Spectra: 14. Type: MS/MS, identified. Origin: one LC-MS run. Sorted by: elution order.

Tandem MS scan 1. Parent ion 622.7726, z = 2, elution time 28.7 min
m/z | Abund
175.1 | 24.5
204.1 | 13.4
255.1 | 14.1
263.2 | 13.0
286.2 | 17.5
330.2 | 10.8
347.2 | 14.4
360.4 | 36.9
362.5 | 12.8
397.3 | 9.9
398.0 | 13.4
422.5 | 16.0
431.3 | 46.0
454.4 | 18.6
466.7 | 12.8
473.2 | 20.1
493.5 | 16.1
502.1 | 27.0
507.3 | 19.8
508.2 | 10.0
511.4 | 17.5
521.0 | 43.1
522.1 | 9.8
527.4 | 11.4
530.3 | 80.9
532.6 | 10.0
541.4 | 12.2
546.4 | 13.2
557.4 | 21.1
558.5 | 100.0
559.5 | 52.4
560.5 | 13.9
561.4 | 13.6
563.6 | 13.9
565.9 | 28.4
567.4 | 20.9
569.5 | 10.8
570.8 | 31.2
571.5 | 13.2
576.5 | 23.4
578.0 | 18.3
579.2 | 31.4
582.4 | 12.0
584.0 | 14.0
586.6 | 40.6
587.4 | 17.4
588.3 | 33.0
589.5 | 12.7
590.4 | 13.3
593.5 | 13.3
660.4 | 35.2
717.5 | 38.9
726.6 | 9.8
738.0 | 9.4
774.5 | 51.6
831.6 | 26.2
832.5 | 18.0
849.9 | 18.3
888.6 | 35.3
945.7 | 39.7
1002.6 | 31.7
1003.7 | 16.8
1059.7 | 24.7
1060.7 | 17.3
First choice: NAGGGGGGGGGDAGGAR (confidence 99%)
Matched peaks:
* 530.3 = y15 2+
* 774.5 = y10
* 431.3 = y5
* 945.7 = y13
* 717.5 = y9
* 360.4 = y4
* 888.6 = y12
* 660.4 = y8
* 1002.6 = y14
* 565.9 = y16 2+
* 502.1 = y14 2+
* 831.6 = y11
* 1059.7 = y15
* 175.1 = y1
* 567.4 = b9-H2O
* 454.4 = b7-NH3
* 832.5 = y11 isotope
* 286.2 = y3-NH3
* 511.4 = b8-NH3
* 1060.7 = y15 isotope
* 1003.7 = y14 isotope
* 546.4 = y6
* 397.3 = b6-NH3

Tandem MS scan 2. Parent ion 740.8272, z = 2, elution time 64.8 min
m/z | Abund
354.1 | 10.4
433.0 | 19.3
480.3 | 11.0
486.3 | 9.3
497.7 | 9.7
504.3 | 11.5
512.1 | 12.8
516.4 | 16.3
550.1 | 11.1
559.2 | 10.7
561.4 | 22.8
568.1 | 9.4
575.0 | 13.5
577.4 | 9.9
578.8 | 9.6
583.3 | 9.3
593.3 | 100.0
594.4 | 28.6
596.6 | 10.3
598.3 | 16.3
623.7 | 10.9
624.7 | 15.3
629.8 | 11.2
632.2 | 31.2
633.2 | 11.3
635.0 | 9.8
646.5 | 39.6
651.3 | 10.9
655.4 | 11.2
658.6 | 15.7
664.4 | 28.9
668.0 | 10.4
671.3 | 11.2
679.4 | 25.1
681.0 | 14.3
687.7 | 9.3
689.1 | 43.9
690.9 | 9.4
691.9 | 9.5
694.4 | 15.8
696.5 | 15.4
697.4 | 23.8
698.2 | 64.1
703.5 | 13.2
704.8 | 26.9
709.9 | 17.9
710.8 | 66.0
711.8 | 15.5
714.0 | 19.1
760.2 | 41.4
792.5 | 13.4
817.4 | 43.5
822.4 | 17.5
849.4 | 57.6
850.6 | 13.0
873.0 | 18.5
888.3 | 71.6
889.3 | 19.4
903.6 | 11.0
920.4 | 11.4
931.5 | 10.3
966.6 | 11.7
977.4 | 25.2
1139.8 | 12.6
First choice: (ac)-M(ox)DAGAGAGAGAPYASR (confidence 99%)
Matched peaks:
* 593.3 = y5
* 888.3 = b11
* 849.4 = y9
* 689.1 = b8
* 817.4 = b10
* 760.2 = b9
* 646.5 = y15 2+
* 632.2 = b7
* 664.4 = y6
* 594.4 = y5 isotope
* 977.4 = y11
* 889.3 = b11 isotope
* 433.0 = b4
* 792.5 = y8
* 850.6 = y9 isotope
* 504.3 = b5
* 920.4 = y10
* 633.2 = b7 isotope
* 671.3 = b8-H2O
* 486.3 = b5-H2O

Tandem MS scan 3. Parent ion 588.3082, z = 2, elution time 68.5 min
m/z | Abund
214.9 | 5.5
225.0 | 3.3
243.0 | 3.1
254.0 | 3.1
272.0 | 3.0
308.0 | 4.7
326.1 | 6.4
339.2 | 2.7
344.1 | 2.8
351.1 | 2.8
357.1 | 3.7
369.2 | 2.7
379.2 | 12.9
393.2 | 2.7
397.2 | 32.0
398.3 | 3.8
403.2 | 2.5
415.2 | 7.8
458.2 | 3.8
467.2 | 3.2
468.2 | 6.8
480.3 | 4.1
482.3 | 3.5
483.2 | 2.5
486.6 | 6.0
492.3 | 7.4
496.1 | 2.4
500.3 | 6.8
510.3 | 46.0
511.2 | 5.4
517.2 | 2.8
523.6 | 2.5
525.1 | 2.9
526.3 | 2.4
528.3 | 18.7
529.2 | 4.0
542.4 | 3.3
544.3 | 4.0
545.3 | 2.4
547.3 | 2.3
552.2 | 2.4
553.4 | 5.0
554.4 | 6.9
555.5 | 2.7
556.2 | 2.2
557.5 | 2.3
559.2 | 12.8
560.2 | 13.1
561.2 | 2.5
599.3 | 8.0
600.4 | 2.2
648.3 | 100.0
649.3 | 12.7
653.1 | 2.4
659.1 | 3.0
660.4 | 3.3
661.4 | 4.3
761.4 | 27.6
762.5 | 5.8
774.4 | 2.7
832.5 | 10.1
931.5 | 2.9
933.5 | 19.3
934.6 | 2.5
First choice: EITALAPSSMR (confidence 99%)
Matched peaks:
* 648.3 = y6
* 510.3 = b5-H2O
* 397.2 = b4-H2O
* 761.4 = y7
* 933.5 = y9
* 528.3 = b5
* 560.2 = y5-NH3
* 559.2 = y5-H2O
* 649.3 = y6 isotope
* 832.5 = y8
* 599.3 = b6
* 415.2 = b4
* 500.3 = a5
* 326.1 = b3-H2O
* 762.5 = y7 isotope
* 511.2 = b5-H2O isotope
* 480.3 = y4
* 529.2 = b5 isotope
* 398.3 = b4-H2O isotope
* 344.1 = b3
* 393.2 = y3
* 561.2 = y5-NH3 isotope
* 934.6 = y9 isotope
* 600.4 = b6 isotope

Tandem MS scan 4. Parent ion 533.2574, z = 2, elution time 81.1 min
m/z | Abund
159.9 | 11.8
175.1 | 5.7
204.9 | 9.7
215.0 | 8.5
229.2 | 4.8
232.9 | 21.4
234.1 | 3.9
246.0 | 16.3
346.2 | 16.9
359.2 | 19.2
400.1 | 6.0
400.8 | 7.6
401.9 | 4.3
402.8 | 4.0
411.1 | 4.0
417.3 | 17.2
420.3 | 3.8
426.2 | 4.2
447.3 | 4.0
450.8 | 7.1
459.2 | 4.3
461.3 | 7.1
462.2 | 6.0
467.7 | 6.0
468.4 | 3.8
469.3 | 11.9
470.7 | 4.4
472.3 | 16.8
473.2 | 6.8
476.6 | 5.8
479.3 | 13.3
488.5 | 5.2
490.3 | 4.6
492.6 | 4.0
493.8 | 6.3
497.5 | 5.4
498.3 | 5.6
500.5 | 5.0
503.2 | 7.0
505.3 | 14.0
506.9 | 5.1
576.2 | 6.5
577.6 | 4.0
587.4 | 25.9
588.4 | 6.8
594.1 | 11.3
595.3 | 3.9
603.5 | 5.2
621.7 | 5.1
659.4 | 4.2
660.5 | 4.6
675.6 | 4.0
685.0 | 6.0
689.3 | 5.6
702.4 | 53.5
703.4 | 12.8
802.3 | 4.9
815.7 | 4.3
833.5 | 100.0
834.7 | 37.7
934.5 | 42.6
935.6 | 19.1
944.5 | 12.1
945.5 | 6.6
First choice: MTMDDLIAR (confidence 99%)
Matched peaks:
* 833.5 = y7
* 702.4 = y6
* 934.5 = y8
* 834.7 = y7 isotope
* 587.4 = y5
* 232.9 = b2
* 359.2 = y3
* 935.6 = y8 isotope
* 417.3 = y7 2+
* 346.2 = b3-H2O
* 472.3 = y4
* 246.0 = y2
* 479.3 = b4
* 703.4 = y6 isotope
* 594.1 = b5
* 204.9 = a2
* 215.0 = b2-H2O
* 461.3 = b4-H2O
* 588.4 = y5 isotope
* 473.2 = y4 isotope
* 576.2 = b5-H2O
* 175.1 = y1
* 689.3 = b6-H2O
* 802.3 = b7-H2O
* 229.2 = y2-NH3
* 595.3 = b5 isotope

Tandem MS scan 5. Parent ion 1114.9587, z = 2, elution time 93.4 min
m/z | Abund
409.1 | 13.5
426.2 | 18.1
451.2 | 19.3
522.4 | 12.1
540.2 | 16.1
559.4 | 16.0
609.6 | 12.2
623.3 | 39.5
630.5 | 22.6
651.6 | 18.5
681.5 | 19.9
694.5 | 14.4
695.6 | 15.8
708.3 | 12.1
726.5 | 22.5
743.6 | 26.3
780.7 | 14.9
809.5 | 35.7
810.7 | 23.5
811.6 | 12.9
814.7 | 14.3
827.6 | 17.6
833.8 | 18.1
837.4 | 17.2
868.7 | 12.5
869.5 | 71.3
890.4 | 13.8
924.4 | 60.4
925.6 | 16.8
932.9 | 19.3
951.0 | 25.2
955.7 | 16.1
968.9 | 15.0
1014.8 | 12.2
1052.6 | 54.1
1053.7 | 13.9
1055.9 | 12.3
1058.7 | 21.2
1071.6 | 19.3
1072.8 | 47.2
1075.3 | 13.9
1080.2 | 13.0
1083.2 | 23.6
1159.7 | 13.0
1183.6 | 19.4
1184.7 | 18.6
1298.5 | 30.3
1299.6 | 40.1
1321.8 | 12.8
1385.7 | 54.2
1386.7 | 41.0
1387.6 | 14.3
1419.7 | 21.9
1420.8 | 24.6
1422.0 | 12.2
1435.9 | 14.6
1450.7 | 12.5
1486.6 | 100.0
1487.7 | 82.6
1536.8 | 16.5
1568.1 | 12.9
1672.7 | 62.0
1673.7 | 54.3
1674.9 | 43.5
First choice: DNLTLWTSDMQDDAGDEM(ox)R (confidence 99%)
Matched peaks:
* 1486.6 = y13
* 1487.7 = y13 isotope
* 1672.7 = y14
* 924.4 = y8
* 1673.7 = y14 isotope
* 1385.7 = y12
* 1052.6 = y9
* 1386.7 = y12 isotope
* 623.3 = y5
* 809.5 = y7
* 1298.5 = y11
* 743.6 = b6
* 1420.8 = b12
* 810.7 = y7 isotope
* 726.5 = b6-NH3
* 1183.6 = y10
* 451.2 = y3
* 426.2 = b4-H2O
* 827.6 = b7-NH3
* 925.6 = y8 isotope
* 540.2 = b5-NH3
* 694.5 = y6
* 1053.7 = y9 isotope
* 1159.7 = b10-H2O
* 1422.0 = b12 isotope

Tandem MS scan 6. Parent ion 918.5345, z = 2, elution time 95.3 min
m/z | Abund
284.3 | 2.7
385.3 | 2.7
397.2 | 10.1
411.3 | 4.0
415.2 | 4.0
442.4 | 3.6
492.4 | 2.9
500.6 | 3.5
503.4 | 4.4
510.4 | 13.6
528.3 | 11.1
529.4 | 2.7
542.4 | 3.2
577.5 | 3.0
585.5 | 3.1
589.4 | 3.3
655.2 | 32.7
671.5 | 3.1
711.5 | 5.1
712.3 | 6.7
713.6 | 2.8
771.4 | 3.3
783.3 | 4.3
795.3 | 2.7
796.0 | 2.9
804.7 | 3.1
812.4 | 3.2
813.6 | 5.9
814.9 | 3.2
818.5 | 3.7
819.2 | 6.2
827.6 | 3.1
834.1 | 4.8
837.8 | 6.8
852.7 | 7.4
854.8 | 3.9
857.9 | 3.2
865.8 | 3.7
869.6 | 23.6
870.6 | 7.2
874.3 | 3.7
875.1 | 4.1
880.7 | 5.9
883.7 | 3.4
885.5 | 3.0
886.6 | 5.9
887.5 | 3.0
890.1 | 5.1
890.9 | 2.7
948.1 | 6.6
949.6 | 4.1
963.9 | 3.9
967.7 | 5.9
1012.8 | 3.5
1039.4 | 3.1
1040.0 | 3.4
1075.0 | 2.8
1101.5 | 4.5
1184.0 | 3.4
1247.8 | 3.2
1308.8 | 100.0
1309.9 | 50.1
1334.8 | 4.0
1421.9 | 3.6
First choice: TVTLIPGDGIGPLVTGAVR (confidence 99%)
Matched peaks:
* 1308.8 = y14
* 1309.9 = y14 isotope
* 655.2 = y14 2+
* 869.6 = y9
* 510.4 = b5-H2O
* 528.3 = b5
* 397.2 = b4-H2O
* 870.6 = y9 isotope
* 967.7 = b10
* 711.5 = y15 2+
* 503.4 = y5
* 949.6 = b10-H2O
* 415.2 = b4
* 1421.9 = y15
* 812.4 = y8
* 585.5 = y6-NH3
* 529.4 = b5 isotope
* 385.3 = y4-NH3
* 284.3 = b3-H2O

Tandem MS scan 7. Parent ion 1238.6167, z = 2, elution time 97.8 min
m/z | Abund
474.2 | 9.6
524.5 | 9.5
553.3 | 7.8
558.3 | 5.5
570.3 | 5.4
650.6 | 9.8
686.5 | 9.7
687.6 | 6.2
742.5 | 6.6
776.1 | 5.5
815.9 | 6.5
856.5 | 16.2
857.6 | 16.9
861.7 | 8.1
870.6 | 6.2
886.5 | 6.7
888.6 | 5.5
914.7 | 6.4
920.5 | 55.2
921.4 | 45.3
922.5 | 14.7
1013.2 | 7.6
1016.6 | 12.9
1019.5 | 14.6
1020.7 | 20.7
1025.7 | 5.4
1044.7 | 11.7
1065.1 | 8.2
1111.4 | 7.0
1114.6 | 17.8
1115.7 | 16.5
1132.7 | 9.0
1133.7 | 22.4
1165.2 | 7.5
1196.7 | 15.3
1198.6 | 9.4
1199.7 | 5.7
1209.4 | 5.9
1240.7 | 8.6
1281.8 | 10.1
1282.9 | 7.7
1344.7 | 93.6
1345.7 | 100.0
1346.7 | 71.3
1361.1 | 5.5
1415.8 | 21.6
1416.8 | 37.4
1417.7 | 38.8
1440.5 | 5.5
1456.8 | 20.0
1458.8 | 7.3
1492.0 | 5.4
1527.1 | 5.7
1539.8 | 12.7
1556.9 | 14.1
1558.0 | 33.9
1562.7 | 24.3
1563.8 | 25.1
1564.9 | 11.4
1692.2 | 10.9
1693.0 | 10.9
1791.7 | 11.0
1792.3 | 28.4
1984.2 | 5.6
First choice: LGSEVTVVEFAPDIVPSM(ox)DGEIR (confidence 90%)
Matched peaks:
* 1344.7 = y12
* 920.5 = y8
* 1563.8 = y14 isotope
* 1562.7 = y14
* 1415.8 = y13
* 1114.6 = y10-H2O or b11-H2O
* 1019.5 = y9
* 1556.9 = b15
* 686.5 = b7
* 474.2 = y4
* 1132.7 = y10 or b11
* 886.5 = a9
* 914.7 = b9
* 570.3 = b6-NH3

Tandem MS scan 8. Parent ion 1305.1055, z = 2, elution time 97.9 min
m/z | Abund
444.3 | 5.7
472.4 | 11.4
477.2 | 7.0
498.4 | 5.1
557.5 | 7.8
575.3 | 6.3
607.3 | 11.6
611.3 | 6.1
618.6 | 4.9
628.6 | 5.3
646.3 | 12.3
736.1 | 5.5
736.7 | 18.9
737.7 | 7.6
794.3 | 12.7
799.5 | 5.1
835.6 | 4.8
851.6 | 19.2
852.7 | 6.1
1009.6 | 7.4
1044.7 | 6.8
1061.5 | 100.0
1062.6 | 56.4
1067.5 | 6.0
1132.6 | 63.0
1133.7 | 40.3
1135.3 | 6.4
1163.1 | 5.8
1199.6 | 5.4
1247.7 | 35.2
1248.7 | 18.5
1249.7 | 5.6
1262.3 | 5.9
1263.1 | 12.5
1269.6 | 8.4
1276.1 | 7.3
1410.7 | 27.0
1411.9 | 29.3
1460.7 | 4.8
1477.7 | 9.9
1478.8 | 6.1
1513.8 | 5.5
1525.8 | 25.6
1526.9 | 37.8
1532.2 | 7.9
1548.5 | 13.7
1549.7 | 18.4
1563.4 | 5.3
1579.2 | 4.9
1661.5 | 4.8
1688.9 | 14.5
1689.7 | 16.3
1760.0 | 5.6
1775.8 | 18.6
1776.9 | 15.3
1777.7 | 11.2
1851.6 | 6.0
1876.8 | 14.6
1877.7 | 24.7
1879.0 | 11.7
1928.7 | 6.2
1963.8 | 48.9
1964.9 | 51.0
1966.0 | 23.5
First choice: SSGGPFISTSYDYDAPIDEYGLVR (confidence 99%)
Matched peaks:
* 1061.5 = y9
* 1132.6 = y10
* 1062.6 = y9 isotope
* 1964.9 = y17 isotope
* 1963.8 = y17
* 1133.7 = y10 isotope
* 1247.7 = y11
* 1411.9 = y12 isotope
* 1410.7 = y12
* 1525.8 = y13
* 851.6 = y7
* 1775.8 = y15
* 1248.7 = y11 isotope
* 1689.7 = y14 isotope
* 1776.9 = y15 isotope
* 1876.8 = y16
* 1688.9 = y14
* 1548.5 = b15
* 646.3 = b7
* 607.3 = y5
* 1477.7 = b14
* 1044.7 = y9-NH3
* 852.7 = y7 isotope
* 1478.8 = b14 isotope
* 1067.5 = b11-NH3
* 444.3 = y4
* 1199.6 = b12

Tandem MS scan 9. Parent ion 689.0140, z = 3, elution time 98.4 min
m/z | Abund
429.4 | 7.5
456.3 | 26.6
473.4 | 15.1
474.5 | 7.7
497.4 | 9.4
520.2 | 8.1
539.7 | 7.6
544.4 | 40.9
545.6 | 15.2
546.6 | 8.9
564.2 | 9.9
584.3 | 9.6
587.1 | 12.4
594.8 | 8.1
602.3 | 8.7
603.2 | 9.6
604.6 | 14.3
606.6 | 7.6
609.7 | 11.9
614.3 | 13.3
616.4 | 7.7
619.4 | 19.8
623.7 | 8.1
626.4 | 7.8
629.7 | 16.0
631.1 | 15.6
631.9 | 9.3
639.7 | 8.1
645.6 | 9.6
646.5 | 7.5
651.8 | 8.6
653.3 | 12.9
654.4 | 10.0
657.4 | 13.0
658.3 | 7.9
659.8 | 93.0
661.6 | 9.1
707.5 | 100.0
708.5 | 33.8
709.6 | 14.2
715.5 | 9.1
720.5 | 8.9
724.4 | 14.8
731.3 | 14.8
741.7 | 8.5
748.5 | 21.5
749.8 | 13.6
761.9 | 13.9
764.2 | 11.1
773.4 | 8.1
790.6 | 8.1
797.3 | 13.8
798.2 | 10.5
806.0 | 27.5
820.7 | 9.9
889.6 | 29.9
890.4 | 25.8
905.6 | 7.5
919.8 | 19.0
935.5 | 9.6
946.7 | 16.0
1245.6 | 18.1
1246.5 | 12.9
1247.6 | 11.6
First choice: VENLYEGPLDDIYANAIR (confidence 99%)
Matched peaks:
* 707.5 = y6
* 659.8 = y12 2+
* 544.4 = y5
* 708.5 = y6 isotope
* 889.6 = b16 2+
* 748.5 = b6
* 619.4 = b5
* 1245.6 = b11
* 631.1 = y11 2+
* 545.6 = y5 isotope
* 473.4 = y4
* 1246.5 = b11 isotope
* 935.5 = y8

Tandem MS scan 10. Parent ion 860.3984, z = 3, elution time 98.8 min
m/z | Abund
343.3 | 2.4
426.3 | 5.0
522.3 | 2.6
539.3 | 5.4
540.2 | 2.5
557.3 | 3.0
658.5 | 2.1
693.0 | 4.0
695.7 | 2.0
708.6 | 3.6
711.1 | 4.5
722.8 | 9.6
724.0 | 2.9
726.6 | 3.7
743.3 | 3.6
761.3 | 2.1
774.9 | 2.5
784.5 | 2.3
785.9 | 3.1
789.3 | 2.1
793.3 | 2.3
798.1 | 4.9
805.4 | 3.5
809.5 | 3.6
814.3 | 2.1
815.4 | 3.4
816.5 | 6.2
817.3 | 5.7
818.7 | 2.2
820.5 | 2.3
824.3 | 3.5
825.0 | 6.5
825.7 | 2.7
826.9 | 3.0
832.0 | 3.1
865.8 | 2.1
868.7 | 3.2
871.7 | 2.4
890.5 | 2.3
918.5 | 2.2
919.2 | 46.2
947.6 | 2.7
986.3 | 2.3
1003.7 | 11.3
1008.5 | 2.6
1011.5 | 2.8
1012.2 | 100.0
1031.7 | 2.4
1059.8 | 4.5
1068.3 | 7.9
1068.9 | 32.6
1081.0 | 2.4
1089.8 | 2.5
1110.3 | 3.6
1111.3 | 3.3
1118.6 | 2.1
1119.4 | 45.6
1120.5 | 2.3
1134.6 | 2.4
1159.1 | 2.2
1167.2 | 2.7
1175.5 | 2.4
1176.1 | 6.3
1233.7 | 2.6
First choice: DNLTLWTSDISEDAAEEMKDAPK (confidence 99%)
Matched peaks:
* 1012.2 = y18 2+
* 919.2 = y17 2+
* 1119.4 = y20 2+
* 1068.9 = y19 2+
* 825.0 = y15 2+
* 539.3 = b5-H2O
* 743.3 = b6
* 557.3 = b5
* 947.6 = y8
* 343.3 = b3

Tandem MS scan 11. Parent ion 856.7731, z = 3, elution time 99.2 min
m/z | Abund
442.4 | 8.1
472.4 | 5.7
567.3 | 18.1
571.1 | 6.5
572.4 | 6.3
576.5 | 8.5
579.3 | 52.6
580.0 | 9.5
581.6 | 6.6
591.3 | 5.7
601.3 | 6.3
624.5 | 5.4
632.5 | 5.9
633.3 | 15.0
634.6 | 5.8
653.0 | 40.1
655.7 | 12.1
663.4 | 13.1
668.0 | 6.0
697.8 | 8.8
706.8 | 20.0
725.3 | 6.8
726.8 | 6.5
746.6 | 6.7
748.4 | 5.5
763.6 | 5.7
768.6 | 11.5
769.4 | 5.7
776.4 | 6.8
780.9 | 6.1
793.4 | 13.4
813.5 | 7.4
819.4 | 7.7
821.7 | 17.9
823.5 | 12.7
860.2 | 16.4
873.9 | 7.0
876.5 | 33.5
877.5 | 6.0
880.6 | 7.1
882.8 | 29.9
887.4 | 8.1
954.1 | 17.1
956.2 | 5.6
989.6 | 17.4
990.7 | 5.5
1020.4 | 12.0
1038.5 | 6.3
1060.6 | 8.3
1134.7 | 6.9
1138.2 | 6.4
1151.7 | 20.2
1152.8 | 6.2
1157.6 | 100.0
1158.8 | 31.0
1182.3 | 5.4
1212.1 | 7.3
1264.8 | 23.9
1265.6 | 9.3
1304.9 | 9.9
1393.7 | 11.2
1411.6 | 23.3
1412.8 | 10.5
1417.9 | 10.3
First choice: LYQMQESGTLLFPAINVNDSVTK (confidence 90%)
Matched peaks:
* 1157.6 = y11
* 579.3 = y11 2+
* 653.0 = y12 2+
* 876.5 = y8
* 1158.8 = y11 isotope
* 1264.8 = b11
* 1151.7 = b10
* 706.8 = b12 2+
* 989.6 = y9
* 633.3 = b11 2+
* 793.4 = b6
* 663.4 = y6
* 1417.9 = y13
* 1304.9 = y12
* 1265.6 = b11 isotope
* 576.5 = b10 2+
* 1060.6 = y10
* 880.6 = b7
* 776.4 = b6-NH3
* 1038.5 = b9
* 1152.8 = b10 isotope
* 877.5 = y8 isotope
* 990.7 = y9 isotope

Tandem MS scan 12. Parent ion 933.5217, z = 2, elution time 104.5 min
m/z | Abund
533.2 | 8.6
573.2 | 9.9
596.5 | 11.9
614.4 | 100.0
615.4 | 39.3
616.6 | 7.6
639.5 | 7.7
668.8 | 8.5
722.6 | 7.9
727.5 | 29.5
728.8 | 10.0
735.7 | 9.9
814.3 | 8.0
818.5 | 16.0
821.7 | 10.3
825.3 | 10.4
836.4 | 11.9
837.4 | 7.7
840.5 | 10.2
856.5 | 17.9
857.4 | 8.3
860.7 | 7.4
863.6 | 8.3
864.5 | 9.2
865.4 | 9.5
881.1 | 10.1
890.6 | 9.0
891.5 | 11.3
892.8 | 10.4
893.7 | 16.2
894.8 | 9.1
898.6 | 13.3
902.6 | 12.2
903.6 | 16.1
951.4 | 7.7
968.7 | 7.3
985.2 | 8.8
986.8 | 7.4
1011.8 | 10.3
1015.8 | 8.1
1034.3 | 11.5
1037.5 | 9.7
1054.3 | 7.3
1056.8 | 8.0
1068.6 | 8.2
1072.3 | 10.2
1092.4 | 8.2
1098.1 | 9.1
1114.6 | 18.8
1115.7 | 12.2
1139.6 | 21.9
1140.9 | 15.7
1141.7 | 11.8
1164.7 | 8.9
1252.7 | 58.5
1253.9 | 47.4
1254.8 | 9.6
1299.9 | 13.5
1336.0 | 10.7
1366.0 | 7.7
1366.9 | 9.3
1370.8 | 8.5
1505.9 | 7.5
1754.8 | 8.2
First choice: NVLLQALEEELPAGTIR (confidence 90%)
Matched peaks:
* 614.4 = y6
* 1252.7 = b11
* 1253.9 = b11 isotope
* 615.4 = y6 isotope
* 727.5 = y7
* 1139.6 = b10
* 1114.6 = y10
* 856.5 = y8
* 1115.7 = y10 isotope
* 596.5 = y6-H2O
* 864.5 = b8-NH3
* 863.6 = b8-H2O
* 857.4 = y8 isotope
* 639.5 = b6

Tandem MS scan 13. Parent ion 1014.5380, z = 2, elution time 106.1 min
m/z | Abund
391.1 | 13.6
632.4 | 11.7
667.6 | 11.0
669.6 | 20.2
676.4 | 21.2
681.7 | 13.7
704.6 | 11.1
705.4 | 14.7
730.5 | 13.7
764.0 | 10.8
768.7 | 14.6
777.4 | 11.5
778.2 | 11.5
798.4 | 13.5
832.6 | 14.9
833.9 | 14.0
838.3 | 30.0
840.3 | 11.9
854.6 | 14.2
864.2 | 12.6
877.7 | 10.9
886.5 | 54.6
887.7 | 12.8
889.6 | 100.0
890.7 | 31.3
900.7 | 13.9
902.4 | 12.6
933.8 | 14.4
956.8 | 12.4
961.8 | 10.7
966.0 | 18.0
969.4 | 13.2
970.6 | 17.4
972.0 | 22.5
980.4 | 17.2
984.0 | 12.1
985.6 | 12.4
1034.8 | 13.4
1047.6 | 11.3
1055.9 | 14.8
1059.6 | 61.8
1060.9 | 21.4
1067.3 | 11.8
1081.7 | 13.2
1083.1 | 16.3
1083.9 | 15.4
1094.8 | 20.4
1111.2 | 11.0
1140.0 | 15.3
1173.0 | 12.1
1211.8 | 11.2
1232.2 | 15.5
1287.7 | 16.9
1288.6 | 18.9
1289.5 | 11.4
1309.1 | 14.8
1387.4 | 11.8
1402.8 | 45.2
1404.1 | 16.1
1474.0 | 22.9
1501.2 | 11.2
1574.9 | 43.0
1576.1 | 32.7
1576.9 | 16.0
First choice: AGEPVTADDLGLGGALTVLMK (confidence 99%)
Matched peaks:
* 889.6 = y9
* 1059.6 = y11
* 1402.8 = y14
* 1574.9 = y16
* 1576.1 = y16 isotope
* 890.7 = y9 isotope
* 1474.0 = y15
* 1287.7 = y13
* 832.6 = y8
* 969.4 = b10
* 985.6 = y10-NH3
* 704.6 = y6

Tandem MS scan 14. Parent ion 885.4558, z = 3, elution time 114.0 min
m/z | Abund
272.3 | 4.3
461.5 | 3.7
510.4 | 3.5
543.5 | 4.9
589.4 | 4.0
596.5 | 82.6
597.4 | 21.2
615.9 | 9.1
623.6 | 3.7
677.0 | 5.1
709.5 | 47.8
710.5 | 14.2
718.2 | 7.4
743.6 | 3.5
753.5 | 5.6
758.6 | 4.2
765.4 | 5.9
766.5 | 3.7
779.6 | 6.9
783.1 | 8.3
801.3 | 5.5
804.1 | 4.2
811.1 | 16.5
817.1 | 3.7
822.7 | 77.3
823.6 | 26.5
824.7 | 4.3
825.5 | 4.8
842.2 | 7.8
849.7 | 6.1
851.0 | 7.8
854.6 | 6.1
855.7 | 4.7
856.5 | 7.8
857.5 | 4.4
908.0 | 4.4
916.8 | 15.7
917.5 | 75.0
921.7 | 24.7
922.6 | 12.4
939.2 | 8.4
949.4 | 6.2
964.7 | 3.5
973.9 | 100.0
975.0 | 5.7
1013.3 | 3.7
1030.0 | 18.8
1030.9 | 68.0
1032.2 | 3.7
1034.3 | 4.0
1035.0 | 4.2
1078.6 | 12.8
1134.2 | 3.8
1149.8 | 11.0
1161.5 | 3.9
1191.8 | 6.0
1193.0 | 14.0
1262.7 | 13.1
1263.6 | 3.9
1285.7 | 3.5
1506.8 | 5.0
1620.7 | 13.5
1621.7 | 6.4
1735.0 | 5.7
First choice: GFMADDQLAEALDGADLVIIPAGVPR (confidence 90%)
Matched peaks:
* 973.9 = b19 2+
* 596.5 = y6
* 822.7 = y8
* 709.5 = y7
* 823.6 = y8 isotope
* 921.7 = y9
* 597.4 = y6 isotope
* 1030.0 = b20 2+
* 811.1 = b16 2+
* 916.8 = b18 2+
* 710.5 = y7 isotope
* 1620.7 = b16
* 1262.7 = b12
* 1078.6 = b10
* 922.6 = y9 isotope
* 1149.8 = y11
* 1621.7 = b16 isotope
* 949.4 = b9
* 765.4 = b7
* 908.0 = b18-H2O 2+
* 272.3 = y2
* 1263.6 = b12 isotope
* 461.5 = y9 2+
* 766.5 = b7 isotope
* 964.7 = b19-H2O 2+

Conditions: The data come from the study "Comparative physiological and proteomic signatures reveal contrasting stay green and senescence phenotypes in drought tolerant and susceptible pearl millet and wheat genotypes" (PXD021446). Organisms in this study: Triticum aestivum and [Pennisetum] glaucum subsp. monodii. Comparative physiological and proteomic study of drought stress responses in drought-tolerant and susceptible genotypes of pearl millet (843-22B, ICTP8203) and wheat (White Fife, TRI 5630). Roots, leaves and seeds were collected from well-watered control and drought-stressed plants with four biological replicates per condition to define stay-green and senescence proteome signatures. Sample conditions: extract: total protein, SDS-PAGE pre-fractionated, in-gel tryptic digest. Peptides were produced with trypsin as the protease. Mass spectrometer: LTQ Orbitrap Elite. Fragmentation method: CID. Fragment masses are of low resolution, good to about 0.5 m/z.